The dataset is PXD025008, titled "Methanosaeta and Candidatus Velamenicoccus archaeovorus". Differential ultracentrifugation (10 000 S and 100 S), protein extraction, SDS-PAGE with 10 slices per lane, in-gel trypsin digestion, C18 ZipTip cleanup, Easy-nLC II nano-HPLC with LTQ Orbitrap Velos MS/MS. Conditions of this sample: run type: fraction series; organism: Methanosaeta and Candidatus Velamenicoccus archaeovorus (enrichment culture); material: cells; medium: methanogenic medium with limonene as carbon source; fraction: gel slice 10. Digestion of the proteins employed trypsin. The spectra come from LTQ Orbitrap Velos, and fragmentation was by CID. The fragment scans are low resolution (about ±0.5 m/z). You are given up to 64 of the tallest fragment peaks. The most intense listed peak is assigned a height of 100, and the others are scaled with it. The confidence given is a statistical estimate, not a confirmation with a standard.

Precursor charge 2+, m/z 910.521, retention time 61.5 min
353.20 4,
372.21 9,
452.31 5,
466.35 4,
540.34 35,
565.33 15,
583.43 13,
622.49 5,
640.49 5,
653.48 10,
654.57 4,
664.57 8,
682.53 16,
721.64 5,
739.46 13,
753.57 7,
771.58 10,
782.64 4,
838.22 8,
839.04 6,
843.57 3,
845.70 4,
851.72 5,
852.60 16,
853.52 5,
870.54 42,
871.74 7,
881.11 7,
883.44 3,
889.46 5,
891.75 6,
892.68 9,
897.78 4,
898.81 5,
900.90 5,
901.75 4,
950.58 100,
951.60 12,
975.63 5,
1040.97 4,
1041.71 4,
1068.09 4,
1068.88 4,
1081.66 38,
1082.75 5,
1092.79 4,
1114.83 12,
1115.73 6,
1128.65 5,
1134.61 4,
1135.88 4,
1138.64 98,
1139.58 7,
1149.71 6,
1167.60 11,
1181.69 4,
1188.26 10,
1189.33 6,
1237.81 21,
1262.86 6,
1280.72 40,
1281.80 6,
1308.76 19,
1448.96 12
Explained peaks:
  372.21 y3
  540.34 y5
  565.33 b6-H2O
  583.43 b6
  653.48 y6
  664.57 b7-H2O
  682.53 b7
  721.64 b8-H2O
  739.46 b8
  852.60 b9-H2O
  870.54 b9
  950.58 y9
  951.60 y9 13C
  1081.66 y10
  1082.75 y10 13C
  1138.64 y11
  1139.58 y11 13C
  1149.71 b12-H2O
  1167.60 b12
  1237.81 y12
  1262.86 b13-H2O
  1280.72 b13
  1281.80 b13 13C
  1308.76 y13
  1448.96 b15
Suggested sequence: LVSLVAVGMPAEIPAPQK
Posterior probability: 0.99
Formula: C83H142N20O23S
Calculated mass: 1819.0277 Da
Matched intensity: 73%
Backbone bonds with an ion: 8 of 17
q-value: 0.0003